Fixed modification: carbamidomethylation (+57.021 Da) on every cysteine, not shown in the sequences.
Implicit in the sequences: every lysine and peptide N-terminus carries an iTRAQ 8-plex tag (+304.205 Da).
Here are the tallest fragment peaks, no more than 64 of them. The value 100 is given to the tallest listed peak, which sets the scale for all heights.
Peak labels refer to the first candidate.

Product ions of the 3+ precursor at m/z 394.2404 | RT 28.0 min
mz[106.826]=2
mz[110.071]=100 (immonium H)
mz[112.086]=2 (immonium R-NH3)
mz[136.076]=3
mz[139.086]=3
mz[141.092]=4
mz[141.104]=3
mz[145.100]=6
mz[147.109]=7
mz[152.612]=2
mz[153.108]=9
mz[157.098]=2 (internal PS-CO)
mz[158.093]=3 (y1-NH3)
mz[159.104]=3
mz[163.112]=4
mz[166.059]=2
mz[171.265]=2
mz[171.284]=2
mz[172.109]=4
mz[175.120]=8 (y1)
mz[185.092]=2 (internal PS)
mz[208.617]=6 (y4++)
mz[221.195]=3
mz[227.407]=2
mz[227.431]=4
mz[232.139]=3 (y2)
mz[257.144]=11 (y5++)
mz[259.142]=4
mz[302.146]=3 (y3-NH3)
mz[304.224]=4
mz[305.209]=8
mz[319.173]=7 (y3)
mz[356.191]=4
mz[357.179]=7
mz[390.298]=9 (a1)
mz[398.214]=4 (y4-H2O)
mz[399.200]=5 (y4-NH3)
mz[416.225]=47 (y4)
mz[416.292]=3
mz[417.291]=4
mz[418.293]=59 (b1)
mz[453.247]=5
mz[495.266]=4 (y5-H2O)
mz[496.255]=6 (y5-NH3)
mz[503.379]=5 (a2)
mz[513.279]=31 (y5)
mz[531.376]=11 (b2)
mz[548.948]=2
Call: LIHPPSGR (prob. 0.99)
PTMs: only the fixed ones | Elemental formula: C46[13C]7H89N16[15N]O13 | Calculated mass: 1179.7031 Da | Precursor error: -3.1 ppm | Share of listed intensity explained: 76% | Bonds covered: 7 of 7 | Residues the ladder does not order: none

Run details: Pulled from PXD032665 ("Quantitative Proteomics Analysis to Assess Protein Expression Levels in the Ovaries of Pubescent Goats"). Species sampled: Capra hircus. Recorded for this sample: strain: Anhui white goat; material: ovary; itraq mix: prepubertal and pubertal ovaries. Proteolysis: trypsin. Acquired on Q Exactive HF.